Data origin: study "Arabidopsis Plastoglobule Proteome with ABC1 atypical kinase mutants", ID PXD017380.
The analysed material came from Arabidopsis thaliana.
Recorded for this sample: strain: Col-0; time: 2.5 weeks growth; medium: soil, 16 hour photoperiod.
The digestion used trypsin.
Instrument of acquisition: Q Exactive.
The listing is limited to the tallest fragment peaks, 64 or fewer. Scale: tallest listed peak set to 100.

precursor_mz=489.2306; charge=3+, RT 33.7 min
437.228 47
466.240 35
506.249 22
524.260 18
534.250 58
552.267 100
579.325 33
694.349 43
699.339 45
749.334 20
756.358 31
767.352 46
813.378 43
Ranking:
* WHLSEGGFEEFK 0.98
Mods: none | Molecular formula: C69H92N16O20 | Theoretical neutral mass: 1464.6674 Da | Precursor mass error: +1.8 ppm | Matched intensity: 79% | Bonds covered: 6 of 11 | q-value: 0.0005 | Measured neutral mass: 1464.670 Da
Peak annotations:
437.228: b3
506.249: b4-H2O
524.260: b4
534.250: y4-H2O
552.267: y4
699.339: y5
749.334: b7-H2O
756.358: y6
767.352: b7
813.378: y7